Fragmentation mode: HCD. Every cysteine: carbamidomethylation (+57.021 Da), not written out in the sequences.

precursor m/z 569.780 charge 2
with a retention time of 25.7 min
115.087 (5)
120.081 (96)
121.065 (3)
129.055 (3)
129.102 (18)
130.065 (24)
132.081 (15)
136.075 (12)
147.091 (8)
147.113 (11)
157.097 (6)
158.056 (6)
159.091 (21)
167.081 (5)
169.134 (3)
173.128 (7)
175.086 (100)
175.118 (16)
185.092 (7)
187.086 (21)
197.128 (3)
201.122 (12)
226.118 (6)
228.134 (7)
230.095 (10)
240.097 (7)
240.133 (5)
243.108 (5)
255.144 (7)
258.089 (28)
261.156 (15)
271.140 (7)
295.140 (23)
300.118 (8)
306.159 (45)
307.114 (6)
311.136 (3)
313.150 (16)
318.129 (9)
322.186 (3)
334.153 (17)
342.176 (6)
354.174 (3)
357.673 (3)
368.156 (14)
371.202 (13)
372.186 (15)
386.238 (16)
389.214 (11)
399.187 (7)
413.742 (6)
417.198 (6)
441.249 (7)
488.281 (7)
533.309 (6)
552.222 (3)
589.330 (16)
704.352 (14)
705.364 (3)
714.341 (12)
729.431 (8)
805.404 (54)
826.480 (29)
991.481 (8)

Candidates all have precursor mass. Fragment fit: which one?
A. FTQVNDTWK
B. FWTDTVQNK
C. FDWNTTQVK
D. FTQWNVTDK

Answer: B

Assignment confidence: firm
Identified fragments: imm F (120.081), y7 (805.404), a2 (306.159), imm W (159.091), y1-H2O (129.102), b2 (334.153), y5 (589.330), y2 (261.156), y3-NH3 (372.186), y6 (704.352), y3-H2O (371.202), y1 (147.113), y3 (389.214), TDT internal (318.129), TDT-H2O internal (300.118), y8 (991.481), y4 (488.281), TDTV internal (417.198), VQN internal (342.176)